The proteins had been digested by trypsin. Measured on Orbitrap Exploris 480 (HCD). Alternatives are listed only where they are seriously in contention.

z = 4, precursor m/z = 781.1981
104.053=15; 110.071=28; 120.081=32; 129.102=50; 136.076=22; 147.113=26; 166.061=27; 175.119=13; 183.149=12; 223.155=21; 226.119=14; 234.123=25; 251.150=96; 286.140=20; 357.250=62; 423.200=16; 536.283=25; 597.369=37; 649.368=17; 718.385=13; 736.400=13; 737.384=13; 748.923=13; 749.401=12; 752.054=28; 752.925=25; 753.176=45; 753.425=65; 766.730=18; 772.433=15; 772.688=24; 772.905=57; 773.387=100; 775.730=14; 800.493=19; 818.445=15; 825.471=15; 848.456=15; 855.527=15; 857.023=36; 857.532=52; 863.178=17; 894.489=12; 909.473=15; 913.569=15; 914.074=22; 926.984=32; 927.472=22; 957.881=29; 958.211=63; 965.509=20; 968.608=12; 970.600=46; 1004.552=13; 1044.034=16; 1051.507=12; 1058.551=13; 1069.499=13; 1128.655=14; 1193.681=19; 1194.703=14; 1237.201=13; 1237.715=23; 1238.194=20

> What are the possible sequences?
LHGDILSMDSLNIILRHPQLGQISLPLK
ID confidence: high, 99%
Other possibilities: -

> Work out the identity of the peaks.
147.113 = y1, 357.250 = y3, 855.527 = y8, 968.608 = y9, 597.369 = y11^2, 800.493 = y14^2, 857.023 = y15^2, 913.569 = y16^2, 970.600 = y17^2, 1193.681 = y21^2, 1237.201 = y22^2, 957.881 = y26^3, 752.925 = y27^4, 251.150 = b2, 423.200 = b4, 536.283 = b5, 649.368 = b6, 736.400 = b7, 1069.499 = b10, 818.445 = b15^2, 129.102 = y1-H2O, 718.385 = b7-H2O, 1004.552 = b18-H2O^2, 223.155 = a2, 286.140 = GDI internal, 104.053 = imm M, 110.071 = imm H, 753.176 = y27^4 isotope, 753.425 = y27^4 2nd isotope, 857.532 = y15^2 isotope, 914.074 = y16^2 isotope, 958.211 = y26^3 isotope